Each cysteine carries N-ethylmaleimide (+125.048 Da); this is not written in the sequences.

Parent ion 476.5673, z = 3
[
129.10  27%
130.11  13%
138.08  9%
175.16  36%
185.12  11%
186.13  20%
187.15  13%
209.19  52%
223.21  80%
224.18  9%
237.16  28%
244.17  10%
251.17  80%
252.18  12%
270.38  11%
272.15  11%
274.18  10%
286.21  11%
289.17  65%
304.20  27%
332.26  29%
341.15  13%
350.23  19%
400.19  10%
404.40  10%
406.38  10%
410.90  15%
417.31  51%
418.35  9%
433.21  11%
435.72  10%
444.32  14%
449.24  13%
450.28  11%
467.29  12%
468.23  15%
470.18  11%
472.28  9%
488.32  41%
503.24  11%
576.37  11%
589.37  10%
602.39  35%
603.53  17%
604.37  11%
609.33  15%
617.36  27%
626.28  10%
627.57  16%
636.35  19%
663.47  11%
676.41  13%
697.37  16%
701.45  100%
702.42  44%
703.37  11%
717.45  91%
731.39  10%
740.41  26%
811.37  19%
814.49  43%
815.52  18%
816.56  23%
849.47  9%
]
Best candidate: (ac)-NSRPEANEALER
Probability: 80%
Peaks accounted for:
* 175.16 = y1
* 304.20 = y2
* 417.31 = y3
* 209.19 = y3++
* 488.32 = y4
* 617.36 = y5
* 731.39 = y6
* 636.35 = y11++
* 244.17 = b2
* 400.19 = b3
* 626.28 = b5
* 697.37 = b6
* 811.37 = b7
* 406.38 = b7++
* 286.21 = y2-H2O
* 609.33 = b5-NH3
* 129.10 = a1
* 627.57 = b11++ or y11-H2O++
* 418.35 = y3 M+1

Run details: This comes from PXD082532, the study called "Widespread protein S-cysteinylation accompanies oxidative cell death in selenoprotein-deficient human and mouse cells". Organisms in this study: Homo sapiens and Mus musculus. The proteins underwent trypsin digestion. Tandem mass spectra were obtained on Orbitrap Fusion Lumos by means of HCD fragmentation. Fragment m/z values are accurate only to about 0.5.